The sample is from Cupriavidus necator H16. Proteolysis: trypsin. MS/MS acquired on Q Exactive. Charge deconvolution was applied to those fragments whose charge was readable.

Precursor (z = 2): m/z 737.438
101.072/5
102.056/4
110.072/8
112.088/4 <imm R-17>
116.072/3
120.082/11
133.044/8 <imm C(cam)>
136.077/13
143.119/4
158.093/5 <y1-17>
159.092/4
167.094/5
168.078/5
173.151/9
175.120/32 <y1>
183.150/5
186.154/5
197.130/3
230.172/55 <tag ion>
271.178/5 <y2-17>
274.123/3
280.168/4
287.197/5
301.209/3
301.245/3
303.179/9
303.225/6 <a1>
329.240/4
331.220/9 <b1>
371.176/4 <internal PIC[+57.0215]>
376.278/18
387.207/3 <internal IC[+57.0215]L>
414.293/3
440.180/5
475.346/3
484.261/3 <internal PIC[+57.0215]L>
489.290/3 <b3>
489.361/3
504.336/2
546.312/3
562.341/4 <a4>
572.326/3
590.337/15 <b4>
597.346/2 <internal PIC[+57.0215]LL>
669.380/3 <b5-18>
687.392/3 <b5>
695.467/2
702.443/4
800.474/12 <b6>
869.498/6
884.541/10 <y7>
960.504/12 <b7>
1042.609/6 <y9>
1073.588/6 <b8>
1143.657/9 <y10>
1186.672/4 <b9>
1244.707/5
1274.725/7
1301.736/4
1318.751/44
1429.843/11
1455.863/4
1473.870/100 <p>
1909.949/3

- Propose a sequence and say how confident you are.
  - [+229.1629]-TTGTPIC[+57.0215]LLIR [confident, 99%]

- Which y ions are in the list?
  y1, y7, y9 and y10.